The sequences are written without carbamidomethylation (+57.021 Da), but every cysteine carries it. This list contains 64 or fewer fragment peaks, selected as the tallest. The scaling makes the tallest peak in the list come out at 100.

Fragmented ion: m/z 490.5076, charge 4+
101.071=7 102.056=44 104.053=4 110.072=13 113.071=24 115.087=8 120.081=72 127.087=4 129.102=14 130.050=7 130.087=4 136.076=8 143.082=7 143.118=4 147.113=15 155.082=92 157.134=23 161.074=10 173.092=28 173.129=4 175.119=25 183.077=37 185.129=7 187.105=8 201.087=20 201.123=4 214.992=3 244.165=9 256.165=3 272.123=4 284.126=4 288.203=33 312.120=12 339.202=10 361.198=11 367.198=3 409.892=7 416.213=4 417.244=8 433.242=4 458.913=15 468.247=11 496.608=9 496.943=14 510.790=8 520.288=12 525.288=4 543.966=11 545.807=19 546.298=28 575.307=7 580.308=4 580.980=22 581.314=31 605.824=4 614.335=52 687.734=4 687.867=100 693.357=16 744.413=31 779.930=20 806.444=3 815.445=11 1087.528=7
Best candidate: EAEAAIFHRQLFEELR [0.99]
Modified residues: none | Monoisotopic mass: 1958.0010 Da | Precursor mass error: +0.1 ppm | Bond coverage: 12 of 15 | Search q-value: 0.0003 | Source protein: Pyruvate kinase (PKLR, A0A8V0ZG96) | Taxon: Gallus gallus
Labelled peaks:
imm. Q	101.071
a1	102.056
imm. H	110.072
internal AA-CO	115.087
imm. F	120.081
internal AA	143.082
internal AI-CO	157.134
a2	173.092
y1	175.119
b2-H2O	183.077
internal AI	185.129
b2	201.087
internal AAI	256.165
internal AEA	272.123
y2	288.203
b3-H2O	312.120
y9+++	409.892
y3	417.244
y10+++	458.913
y11+++	496.608
y11+++ iso1	496.943
y12+++	520.288
y13+++	543.966
y8++	545.807
y9-NH3++	605.824
y9++	614.335
y10++	687.867
y5	693.357
y11++	744.413
y12++	779.930
y6	806.444
y13++	815.445

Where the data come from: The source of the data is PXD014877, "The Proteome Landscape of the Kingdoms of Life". The sample: organism: Gallus gallus; fraction: high-pH fraction 7. Enzyme: trypsin. Acquired on Q Exactive with HCD.